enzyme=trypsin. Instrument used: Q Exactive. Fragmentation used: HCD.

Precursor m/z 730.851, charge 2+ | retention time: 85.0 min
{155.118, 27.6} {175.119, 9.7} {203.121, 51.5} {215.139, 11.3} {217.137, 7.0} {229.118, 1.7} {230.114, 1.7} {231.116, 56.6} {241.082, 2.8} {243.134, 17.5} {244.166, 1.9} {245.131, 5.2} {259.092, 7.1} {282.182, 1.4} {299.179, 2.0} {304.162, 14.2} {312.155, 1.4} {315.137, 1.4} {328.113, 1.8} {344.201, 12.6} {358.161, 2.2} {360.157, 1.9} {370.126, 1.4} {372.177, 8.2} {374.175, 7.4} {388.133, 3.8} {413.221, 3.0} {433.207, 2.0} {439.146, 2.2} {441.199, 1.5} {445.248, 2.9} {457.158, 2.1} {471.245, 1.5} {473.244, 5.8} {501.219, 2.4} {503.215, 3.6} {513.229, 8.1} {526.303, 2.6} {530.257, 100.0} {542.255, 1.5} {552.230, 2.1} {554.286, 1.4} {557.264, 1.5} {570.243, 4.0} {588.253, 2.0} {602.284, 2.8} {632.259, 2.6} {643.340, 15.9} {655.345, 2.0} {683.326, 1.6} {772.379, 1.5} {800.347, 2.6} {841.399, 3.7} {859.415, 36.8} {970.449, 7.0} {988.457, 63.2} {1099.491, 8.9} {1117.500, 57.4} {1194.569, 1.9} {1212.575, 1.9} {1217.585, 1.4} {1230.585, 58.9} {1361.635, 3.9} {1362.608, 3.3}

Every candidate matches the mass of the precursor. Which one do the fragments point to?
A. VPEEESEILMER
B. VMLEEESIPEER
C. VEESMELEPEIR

B fits best. Matching b and y ions: 3 for A, 14 for B and 5 for C.

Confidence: 0.98
Assignments:
y(1) 175.119
a(2) 203.121
int LE-CO 215.139
int ML-CO 217.137
b(2) 231.116
int EE-H2O 241.082
int LE 243.134
int ML 245.131
int EE 259.092
y(2) 304.162
b(3) 344.201
int EEE-H2O 370.126
int LEE 372.177
int MLE 374.175
int EEE 388.133
y(3) 433.207
a(4) 445.248
b(4) 473.244
int LEEE 501.219
int MLEE 503.215
y(4)-NH3 513.229
y(4) 530.257
b(5) 602.284
y(5) 643.340
b(7)-H2O 800.347
y(7)-H2O 841.399
y(7) 859.415
y(8)-H2O 970.449
y(8) 988.457
y(9)-H2O 1099.491
y(9) 1117.500
y(10)-H2O 1212.575
y(10) 1230.585
y(11) 1361.635